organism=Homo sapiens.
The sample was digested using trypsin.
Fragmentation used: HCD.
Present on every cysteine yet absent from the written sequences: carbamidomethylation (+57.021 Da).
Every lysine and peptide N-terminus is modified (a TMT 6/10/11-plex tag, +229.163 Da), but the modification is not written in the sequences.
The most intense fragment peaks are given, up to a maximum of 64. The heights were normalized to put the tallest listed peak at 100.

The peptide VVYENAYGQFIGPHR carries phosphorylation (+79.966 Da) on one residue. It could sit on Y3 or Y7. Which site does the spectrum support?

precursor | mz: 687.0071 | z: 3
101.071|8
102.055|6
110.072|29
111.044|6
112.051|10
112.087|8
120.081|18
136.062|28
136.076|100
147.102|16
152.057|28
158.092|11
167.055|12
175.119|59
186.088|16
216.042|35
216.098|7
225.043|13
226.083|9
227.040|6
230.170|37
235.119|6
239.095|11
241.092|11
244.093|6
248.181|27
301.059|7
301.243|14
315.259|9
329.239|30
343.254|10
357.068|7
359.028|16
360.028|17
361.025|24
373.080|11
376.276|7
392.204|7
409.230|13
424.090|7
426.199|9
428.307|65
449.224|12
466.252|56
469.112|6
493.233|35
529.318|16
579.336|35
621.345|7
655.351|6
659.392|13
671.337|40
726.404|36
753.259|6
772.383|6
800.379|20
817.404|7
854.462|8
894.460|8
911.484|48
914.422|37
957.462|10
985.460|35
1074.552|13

The site of modification is Y3; the peptide is VVY[Phospho]ENAYGQFIGPHR. Y3, not Y7, is consistent with b3 at 671.337, b5 at 914.422 and b6 at 985.460.

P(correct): 99%
Peak labels:
175.119: y1
409.230: y3
466.252: y4
579.336: y5
726.404: y6
854.462: y7
911.484: y8
1074.552: y9
329.239: b1
428.307: b2
671.337: b3
800.379: b4
914.422: b5
985.460: b6
158.092: y1-NH3
392.204: y3-NH3
449.224: y4-NH3
894.460: y8-NH3
301.243: a1
772.383: a4
957.462: a6
186.088: internal NA
216.098: internal EN-CO
226.083: internal EN-H2O
235.119: internal PH
244.093: internal EN
373.080: internal Y[Phospho]E
101.071: Q immonium
102.055: E immonium
110.072: H immonium
112.087: R-NH3 immonium
120.081: F immonium
136.076: Y immonium
216.042: Y(ph) immonium
230.170: cleaved tag